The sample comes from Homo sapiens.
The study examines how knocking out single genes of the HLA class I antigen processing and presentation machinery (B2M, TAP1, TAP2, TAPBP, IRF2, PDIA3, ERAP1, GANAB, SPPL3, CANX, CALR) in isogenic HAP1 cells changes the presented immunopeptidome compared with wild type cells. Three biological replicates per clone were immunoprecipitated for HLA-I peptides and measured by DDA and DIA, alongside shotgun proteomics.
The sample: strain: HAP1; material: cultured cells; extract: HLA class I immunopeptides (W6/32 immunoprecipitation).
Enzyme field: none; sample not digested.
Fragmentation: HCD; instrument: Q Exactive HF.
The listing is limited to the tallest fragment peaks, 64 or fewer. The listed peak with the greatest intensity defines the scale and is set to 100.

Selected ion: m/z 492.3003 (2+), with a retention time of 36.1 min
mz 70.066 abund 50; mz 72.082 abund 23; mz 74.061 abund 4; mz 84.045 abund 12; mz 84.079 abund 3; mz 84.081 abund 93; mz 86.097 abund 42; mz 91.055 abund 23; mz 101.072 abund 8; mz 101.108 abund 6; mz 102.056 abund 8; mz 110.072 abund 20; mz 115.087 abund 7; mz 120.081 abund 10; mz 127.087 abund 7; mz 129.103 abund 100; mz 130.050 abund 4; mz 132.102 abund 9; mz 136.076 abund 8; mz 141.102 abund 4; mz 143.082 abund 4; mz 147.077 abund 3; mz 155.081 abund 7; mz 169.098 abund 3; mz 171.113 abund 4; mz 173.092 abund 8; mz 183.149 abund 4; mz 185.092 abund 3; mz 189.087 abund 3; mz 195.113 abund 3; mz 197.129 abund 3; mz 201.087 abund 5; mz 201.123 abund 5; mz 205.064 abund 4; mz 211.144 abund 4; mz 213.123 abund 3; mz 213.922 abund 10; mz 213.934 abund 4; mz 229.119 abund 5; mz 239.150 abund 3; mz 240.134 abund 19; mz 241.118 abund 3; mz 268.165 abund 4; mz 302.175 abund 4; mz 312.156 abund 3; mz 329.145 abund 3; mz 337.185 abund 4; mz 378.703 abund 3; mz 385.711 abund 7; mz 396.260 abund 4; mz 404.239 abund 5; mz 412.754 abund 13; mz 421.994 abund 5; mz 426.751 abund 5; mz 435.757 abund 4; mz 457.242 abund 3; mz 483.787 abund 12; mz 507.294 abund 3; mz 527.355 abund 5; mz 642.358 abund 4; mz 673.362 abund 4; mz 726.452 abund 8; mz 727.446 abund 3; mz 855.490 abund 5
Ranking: {"KEAQKGPLL": "99%"}
PTMs: none | Formula: C44H78N12O13 | Explained intensity: 46% | Cleavages seen: 5 of 8 | Protein: Integrin-linked kinase-associated serine/threonine phosphatase 2C (ILKAP, Q9H0C8) | Protein positions: 20-28
Annotated peaks:
mz,ion
70.066,imm(P)
84.045,imm(E-H2O)
84.081,imm(K-NH3)
86.097,imm(L/I)
101.072,imm(Q)
101.108,a1
102.056,imm(E)
132.102,y1
240.134,b2-H2O
241.118,b2-NH3
268.165,int. GPL
312.156,b3-NH3
329.145,int. EAQ
396.260,int. KGPL
426.751,b8(2+)
457.242,b4
483.787,prec-NH3(2+)
527.355,y5
642.358,b6
726.452,y7
855.490,y8